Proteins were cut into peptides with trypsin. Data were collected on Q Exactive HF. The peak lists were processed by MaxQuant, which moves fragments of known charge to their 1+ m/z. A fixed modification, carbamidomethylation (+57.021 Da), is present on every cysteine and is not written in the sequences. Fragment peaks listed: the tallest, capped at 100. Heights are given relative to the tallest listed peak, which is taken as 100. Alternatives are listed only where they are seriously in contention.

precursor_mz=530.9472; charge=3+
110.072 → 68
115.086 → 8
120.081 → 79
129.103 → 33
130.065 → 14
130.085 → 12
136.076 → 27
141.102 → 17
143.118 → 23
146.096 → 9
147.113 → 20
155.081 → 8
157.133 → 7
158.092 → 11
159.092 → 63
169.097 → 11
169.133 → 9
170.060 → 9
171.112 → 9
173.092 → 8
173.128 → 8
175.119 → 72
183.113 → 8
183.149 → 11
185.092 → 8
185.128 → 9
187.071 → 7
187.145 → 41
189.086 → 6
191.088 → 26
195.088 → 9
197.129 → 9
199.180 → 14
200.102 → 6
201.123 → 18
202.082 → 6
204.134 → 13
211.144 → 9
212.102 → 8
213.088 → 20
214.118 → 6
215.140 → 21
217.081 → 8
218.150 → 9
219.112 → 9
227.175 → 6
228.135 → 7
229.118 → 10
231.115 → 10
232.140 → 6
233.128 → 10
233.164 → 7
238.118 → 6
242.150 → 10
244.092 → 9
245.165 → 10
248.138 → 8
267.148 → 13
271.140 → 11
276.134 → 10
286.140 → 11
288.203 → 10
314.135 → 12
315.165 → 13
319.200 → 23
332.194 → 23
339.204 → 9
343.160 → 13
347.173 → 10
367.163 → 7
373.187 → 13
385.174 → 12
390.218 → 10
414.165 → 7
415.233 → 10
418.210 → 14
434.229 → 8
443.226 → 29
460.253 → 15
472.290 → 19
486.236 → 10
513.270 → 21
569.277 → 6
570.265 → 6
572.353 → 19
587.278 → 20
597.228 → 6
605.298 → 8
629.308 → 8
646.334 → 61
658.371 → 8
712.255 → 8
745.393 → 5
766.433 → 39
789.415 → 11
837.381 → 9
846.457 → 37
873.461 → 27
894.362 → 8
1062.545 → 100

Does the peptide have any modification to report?
No, nothing to report.

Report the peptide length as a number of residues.
Its length is 14 residues.

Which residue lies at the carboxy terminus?
Lysine [K].

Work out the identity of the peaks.
* 147.113 = y1+ +K
* 204.134 = y2+ +G
* 332.194 = y3+ +Q
* 460.253 = y4+ +Q
* 646.334 = y5+ +W
* 873.461 = y8+ +GGL
* 276.134 = b2+ +QF
* 605.298 = b5+ +IDT
* 129.103 = y1-H2O+
* 130.085 = y1-NH3+
* 315.165 = y3-NH3+
* 443.226 = y4-NH3+
* 629.308 = y5-NH3+
* 486.236 = b4-H2O+
* 587.278 = b5-H2O+
* 248.138 = a2+
* 228.135 = internal LGG
* 120.081 = immonium F
* 159.092 = immonium W

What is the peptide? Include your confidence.
QFIDTLGGLWQQGK
Confidence: very high, 99%

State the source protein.
NAD(P)H dehydrogenase (Quinone) (SRIMR7_17385, A0ABY3Z0U8), residues 111 to 124.

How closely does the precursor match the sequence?
theoretical_mz=530.9473; error=-0.3 ppm.

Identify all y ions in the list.
y1, y2, y3, y4, y5 and y8.